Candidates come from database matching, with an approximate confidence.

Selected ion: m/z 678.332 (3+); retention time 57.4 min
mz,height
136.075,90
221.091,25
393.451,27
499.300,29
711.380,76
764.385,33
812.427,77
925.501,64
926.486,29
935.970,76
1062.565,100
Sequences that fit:
- YGADVDVNHHLTPDVQPR: probable, 90%
PTMs: none | Calculated mass: 2031.9763 Da | Share of listed intensity explained: 79% | Backbone bonds with an ion: 7 of 17 | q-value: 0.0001 | Protein's organism: Homo sapiens | Residues whose order the peaks leave open: Y1-G2, A3-V5, D6-H9, P13-D14, V15-R18
Labelled peaks:
499.300,y4+
711.380,y6+
812.427,y7+
925.501,y8+
1062.565,y9+
764.385,y13++
221.091,b2+
136.075,imm(Y)

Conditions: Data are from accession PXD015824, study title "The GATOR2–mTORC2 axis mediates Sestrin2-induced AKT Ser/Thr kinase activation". Sample origin: Homo sapiens. Sample details: strain: HepG2; material: cell lysate; extract: anti-Flag pull-down; time: 24 h after adenovirus. Digest: trypsin. Mass spectrometer: Orbitrap Fusion. Fragmentation method: HCD.